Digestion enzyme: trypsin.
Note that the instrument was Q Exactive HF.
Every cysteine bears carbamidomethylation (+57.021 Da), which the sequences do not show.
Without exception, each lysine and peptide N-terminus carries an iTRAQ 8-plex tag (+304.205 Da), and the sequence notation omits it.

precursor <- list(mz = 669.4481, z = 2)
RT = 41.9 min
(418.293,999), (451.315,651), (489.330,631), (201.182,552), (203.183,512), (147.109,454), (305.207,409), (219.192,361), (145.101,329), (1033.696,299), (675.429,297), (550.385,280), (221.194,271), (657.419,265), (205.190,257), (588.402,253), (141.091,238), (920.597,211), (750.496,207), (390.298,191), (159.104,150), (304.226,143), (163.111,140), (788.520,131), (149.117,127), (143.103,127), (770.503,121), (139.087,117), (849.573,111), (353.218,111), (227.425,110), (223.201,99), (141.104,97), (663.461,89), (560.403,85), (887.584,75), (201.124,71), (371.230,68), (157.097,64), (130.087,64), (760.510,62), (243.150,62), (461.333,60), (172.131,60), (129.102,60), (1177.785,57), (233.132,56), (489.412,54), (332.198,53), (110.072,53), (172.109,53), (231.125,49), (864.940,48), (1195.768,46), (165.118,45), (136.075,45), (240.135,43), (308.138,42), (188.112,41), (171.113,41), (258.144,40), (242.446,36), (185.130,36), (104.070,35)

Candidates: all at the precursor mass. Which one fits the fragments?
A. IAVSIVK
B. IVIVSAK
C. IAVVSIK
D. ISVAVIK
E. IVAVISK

A (IAVSIVK). The counts of b and y ions that match are 12 for A, 4 for B, 8 for C, 6 for D and 6 for E.

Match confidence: 95%
Peaks accounted for:
171.113  AV internal
201.124  SI internal
258.144  AVS internal
390.298  a1
418.293  b1
451.315  y1
461.333  a2
489.330  b2
550.385  y2
560.403  a3
588.402  b3
657.419  b4-H2O
663.461  y3
675.429  b4
750.496  y4
770.503  b5-H2O
788.520  b5
849.573  y5
887.584  b6
920.597  y6